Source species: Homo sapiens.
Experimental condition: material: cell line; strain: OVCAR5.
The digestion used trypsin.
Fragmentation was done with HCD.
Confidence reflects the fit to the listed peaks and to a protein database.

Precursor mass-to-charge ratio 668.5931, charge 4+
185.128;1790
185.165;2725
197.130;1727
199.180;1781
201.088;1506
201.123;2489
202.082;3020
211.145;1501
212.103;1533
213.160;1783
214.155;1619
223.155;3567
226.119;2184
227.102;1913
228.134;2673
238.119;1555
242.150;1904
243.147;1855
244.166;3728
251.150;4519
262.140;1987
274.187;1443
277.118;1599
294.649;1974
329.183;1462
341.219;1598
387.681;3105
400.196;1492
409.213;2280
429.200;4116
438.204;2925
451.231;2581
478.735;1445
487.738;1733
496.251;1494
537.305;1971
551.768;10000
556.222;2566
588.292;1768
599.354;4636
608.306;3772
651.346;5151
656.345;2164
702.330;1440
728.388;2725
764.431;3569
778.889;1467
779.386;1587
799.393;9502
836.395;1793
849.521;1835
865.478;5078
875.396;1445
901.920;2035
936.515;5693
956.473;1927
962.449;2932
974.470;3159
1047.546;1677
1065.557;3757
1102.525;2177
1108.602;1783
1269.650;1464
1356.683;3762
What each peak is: 185.128 = internal LA | 185.165 = internal LV-CO | 201.088 = internal AE | 201.123 = internal TV | 213.160 = internal LV | 214.155 = internal QL-CO | 223.155 = a2 | 226.119 = b4^2+ | 228.134 = internal VQ | 242.150 = internal QL | 243.147 = internal NK | 251.150 = b2 | 262.140 = y2 | 277.118 = internal FE | 294.649 = b5^2+ | 329.183 = internal TVQ | 341.219 = internal VQL | 387.681 = b7^2+ | 409.213 = y3 | 429.200 = b8-H2O^2+ | 438.204 = b8^2+ | 451.231 = b4 | 478.735 = b9-H2O^2+ | 487.738 = b9^2+ | 537.305 = y4 | 551.768 = b10^2+ | 588.292 = b5 | 608.306 = b11^2+ | 651.346 = y5 | 764.431 = y6 | 865.478 = y7 | 875.396 = b8 | 936.515 = y8 | 974.470 = b9 | 1047.546 = y9-H2O | 1065.557 = y9 | 1102.525 = b10 | 1269.650 = y11 | 1356.683 = y12
Call: HLAEHADTVQLVSGFEATINKFDK isolated at M+1
Conf.: strong
Calculated mass: 2669.3449 Da
Matched intensity: 65%
Backbone bonds with an ion: 18 of 23
Organism: Homo sapiens
Residues whose order the peaks leave open: H1-L2, A3-E4, A6-D7, G14-F15, D23-K24